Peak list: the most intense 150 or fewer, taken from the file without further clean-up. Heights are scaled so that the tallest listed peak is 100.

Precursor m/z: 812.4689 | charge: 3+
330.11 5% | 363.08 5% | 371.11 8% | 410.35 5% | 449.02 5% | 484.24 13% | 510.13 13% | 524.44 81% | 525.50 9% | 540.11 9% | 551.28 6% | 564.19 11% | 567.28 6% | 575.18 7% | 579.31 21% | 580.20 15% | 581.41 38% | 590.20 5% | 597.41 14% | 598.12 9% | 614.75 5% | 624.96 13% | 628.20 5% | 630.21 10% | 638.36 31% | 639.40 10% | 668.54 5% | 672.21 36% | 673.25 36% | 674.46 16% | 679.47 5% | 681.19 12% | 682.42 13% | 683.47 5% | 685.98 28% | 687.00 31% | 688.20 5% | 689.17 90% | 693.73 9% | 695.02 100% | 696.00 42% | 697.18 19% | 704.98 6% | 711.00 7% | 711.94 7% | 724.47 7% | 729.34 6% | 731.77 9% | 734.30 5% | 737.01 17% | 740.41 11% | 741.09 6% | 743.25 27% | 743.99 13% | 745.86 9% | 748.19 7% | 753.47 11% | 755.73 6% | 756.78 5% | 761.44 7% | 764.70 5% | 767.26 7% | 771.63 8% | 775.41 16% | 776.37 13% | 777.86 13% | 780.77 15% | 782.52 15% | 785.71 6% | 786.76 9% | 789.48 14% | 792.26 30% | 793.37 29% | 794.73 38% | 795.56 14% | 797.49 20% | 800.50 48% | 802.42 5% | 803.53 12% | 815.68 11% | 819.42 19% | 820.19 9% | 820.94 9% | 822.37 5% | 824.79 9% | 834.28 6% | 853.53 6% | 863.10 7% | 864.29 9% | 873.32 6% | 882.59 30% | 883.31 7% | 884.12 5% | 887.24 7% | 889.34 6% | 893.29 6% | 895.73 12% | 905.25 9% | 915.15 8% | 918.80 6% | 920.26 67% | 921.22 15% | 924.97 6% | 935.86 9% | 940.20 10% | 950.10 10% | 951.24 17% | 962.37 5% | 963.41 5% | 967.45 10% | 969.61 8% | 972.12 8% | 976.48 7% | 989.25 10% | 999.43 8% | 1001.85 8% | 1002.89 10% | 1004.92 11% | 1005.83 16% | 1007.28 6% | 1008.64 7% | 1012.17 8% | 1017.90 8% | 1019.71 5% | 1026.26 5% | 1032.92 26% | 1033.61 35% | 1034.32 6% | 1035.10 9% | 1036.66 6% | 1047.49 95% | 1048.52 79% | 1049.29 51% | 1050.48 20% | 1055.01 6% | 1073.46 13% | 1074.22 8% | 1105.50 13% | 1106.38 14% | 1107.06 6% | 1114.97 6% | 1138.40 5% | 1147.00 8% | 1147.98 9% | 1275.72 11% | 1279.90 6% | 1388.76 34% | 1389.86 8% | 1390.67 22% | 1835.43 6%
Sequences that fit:
#1 LITVGLPNKPLELPMFPLVMGR | 0.99
Theoretical neutral mass: 2434.3844 Da | Matched intensity: 36% | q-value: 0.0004
Fragment matches: y3 = 363.08, y5 = 575.18, y6 = 672.21, y7 = 819.42, y9 = 1047.49, y9(2+) = 524.44, y15(3+) = 581.41, y16(2+) = 920.26, y17(2+) = 976.48, y18(2+) = 1004.92, y20(2+) = 1105.50, b5 = 484.24, b6 = 597.41, b10 = 1033.61, b12 = 1275.72, b12(2+) = 638.36, b13 = 1388.76, b13(2+) = 695.02, b14(2+) = 743.25, b16(2+) = 882.59, y7-NH3 = 802.42, b6-H2O = 579.31, b13-H2O(2+) = 685.98, y9 iso1 = 1048.52, b13 iso1 = 1389.86

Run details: Digestion was done with trypsin. Fragmentation = CID. Fragment tolerance: 0.5 m/z.